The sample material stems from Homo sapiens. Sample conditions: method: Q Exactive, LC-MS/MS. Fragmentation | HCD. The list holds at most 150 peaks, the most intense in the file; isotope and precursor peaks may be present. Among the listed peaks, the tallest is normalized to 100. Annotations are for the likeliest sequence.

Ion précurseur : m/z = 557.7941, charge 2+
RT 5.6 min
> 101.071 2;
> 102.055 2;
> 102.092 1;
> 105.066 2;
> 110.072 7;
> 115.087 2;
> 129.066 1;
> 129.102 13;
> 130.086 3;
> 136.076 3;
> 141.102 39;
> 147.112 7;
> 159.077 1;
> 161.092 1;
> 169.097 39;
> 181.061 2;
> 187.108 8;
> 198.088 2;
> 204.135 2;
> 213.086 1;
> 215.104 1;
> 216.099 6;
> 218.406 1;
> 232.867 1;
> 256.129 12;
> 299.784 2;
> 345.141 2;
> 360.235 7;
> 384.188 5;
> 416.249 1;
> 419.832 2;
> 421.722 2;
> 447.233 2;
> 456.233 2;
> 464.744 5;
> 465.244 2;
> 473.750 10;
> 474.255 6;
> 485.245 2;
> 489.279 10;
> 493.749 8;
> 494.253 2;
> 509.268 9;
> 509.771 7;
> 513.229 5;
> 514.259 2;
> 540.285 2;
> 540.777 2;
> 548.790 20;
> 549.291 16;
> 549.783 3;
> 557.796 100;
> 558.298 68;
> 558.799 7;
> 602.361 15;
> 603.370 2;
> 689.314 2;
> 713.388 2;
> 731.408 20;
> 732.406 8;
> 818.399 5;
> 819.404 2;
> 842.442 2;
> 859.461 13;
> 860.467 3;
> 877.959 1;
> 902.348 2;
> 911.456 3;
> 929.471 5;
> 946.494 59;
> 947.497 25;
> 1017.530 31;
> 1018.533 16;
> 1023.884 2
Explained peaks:
ion	m/z
imm. Q	101.071
imm. E	102.055
y1-H2O	129.102
y1-NH3	130.086
a2	141.102
y1	147.112
internal AS	159.077
b2	169.097
y2-NH3	187.108
internal SQ-H2O	198.088
y2	204.135
internal SQ	216.099
b3	256.129
internal SQE	345.141
y3	360.235
b4	384.188
y7-NH3²⁺	421.722
b8²⁺	456.233
y8-H2O²⁺	464.744
y8-H2O²⁺ isotope	465.244
y8²⁺	473.750
y8²⁺ isotope	474.255
y4	489.279
y9²⁺	509.268
y9²⁺ isotope	509.771
b5	513.229
precursor-H2O²⁺	548.790
precursor-H2O²⁺ isotope	549.291
precursor²⁺	557.796
precursor²⁺ isotope	558.298
precursor²⁺ 2nd isotope	558.799
y5	602.361
y6-H2O	713.388
y6	731.408
y6 isotope	732.406
y7-NH3	842.442
y7	859.461
y7 isotope	860.467
b8	911.456
y8-NH3	929.471
y8	946.494
y8 isotope	947.497
y9	1017.530
y9 isotope	1018.533
Candidate: PASQEIERGK (confident)
Modified residues: none
Elemental formula: C46H79N15O17
Explained intensity: 90%
Backbone bonds with an ion: 9 of 9
Taxon: Homo sapiens
Observed mass: 1113.574 Da
Stretches of unproven order: none